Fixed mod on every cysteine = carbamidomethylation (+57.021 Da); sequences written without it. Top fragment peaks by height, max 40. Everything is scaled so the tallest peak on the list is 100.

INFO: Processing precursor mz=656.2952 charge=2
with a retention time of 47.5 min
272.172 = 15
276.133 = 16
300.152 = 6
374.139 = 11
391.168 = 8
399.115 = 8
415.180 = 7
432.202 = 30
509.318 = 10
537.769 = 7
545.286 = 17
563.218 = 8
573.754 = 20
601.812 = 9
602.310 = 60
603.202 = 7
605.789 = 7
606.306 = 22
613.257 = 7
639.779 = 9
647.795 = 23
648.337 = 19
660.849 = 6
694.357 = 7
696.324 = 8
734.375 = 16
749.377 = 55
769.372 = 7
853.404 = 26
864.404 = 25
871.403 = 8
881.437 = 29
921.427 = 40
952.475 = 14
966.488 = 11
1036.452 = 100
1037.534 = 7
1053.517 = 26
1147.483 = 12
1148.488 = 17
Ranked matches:
1) FQN(deam)GDFGLCPR: 99%
Formula: C57H82N16O18S
Theoretical neutral mass: 1310.5714 Da
Error: +3.4 ppm
Bonds covered: 8 of 10
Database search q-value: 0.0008
Observed mass: 1310.576 Da
Order taken from the database: F1-Q2, P10-R11
Fragment assignments:
272.172 = 15 y2
276.133 = 16 b2
300.152 = 6 none
374.139 = 11 b3-NH3
391.168 = 8 none
399.115 = 8 none
415.180 = 7 y3-NH3
432.202 = 30 y3
509.318 = 10 none
537.769 = 7 none
545.286 = 17 y4
563.218 = 8 none
573.754 = 20 y10-H2O²⁺
601.812 = 9 none
602.310 = 60 y5
603.202 = 7 none
605.789 = 7 none
606.306 = 22 none
613.257 = 7 none
639.779 = 9 none
647.795 = 23 none
648.337 = 19 none
660.849 = 6 none
694.357 = 7 none
696.324 = 8 none
734.375 = 16 none
749.377 = 55 y6
769.372 = 7 none
853.404 = 26 none
864.404 = 25 y7
871.403 = 8 none
881.437 = 29 none
921.427 = 40 y8
952.475 = 14 none
966.488 = 11 none
1036.452 = 100 y9
1037.534 = 7 none
1053.517 = 26 none
1147.483 = 12 y10-NH3
1148.488 = 17 y10-NH3+i

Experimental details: Species: Adineta vaga. Sample conditions: material: whole animal soluble protein extract. Protein digestion was performed with trypsin. The instrument in this experiment was timsTOF Pro.